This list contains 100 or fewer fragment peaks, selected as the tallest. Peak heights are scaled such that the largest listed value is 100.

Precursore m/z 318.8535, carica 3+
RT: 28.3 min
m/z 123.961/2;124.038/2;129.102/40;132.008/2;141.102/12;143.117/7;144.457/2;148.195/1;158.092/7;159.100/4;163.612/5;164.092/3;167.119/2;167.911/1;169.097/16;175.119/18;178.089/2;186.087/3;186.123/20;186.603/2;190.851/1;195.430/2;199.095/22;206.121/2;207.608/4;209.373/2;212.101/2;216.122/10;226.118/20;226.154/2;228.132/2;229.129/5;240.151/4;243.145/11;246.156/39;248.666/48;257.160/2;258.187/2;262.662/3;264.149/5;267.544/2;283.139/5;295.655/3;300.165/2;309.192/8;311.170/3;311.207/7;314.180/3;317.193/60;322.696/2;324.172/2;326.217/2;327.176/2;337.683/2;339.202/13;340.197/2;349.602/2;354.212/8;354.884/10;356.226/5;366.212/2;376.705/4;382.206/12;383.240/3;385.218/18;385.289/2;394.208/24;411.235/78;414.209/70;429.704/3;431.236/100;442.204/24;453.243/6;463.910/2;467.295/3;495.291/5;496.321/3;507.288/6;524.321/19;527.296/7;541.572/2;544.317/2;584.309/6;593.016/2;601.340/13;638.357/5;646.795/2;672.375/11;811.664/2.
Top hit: GKPAGLNAAR [99%]
Molecular formula: C40H71N15O12; Precursor error: -2.1 ppm; Matched intensity: 70%; Bonds covered: 8 of 9; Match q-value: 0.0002; Taxon: Schizosaccharomyces pombe; Residues whose order the peaks leave open: G1-K2
Annotation: 431.236 -> y4, 411.235 -> b5, 414.209 -> y4-NH3, 317.193 -> y3, 246.156 -> y2, 394.208 -> b5-NH3, 186.123 -> b2, 226.118 -> internal-PAG, 524.321 -> b6, 385.218 -> y8 2+, 175.119 -> y1, 169.097 -> b2-NH3, 339.202 -> internal-PAGL, 601.340 -> y6, 382.206 -> b9-NH3 2+, 672.375 -> y7, 216.122 -> y4 2+, 354.212 -> b4, 158.092 -> y1-NH3, 527.296 -> y5-NH3, 507.288 -> b6-NH3, 584.309 -> y6-NH3, 453.243 -> internal-PAGLN, 638.357 -> b7, 229.129 -> y2-NH3, 264.149 -> y5-NH3 2+, 376.705 -> y8-NH3 2+, 207.608 -> y4-NH3 2+, 159.100 -> y3 2+, 262.662 -> b6 2+, 311.170 -> b7-NH3 2+, 186.087 -> internal-NA, 496.321 -> a6, 383.240 -> a5, 326.217 -> a4, 226.154 -> internal-KP, 300.165 -> y3-NH3, 544.317 -> y5, 206.121 -> b5 2+, 228.132 -> internal-LN

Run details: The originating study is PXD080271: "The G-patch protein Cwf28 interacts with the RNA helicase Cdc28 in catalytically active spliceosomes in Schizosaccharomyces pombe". Sample: Schizosaccharomyces pombe. Recorded for this sample: strain: h- cwf28-TAP::KanMX4; genotype: Cwf28 C-terminally TAP-tagged; material: tandem affinity purification eluate from cells; treatment: bait: Cwf28-TAP; medium: YE + 5S, 32 °C; extract: tandem affinity purification, tryptic digest. The protease here was trypsin. For these measurements the instrument was LTQ Orbitrap Elite and fragmentation was done by HCD.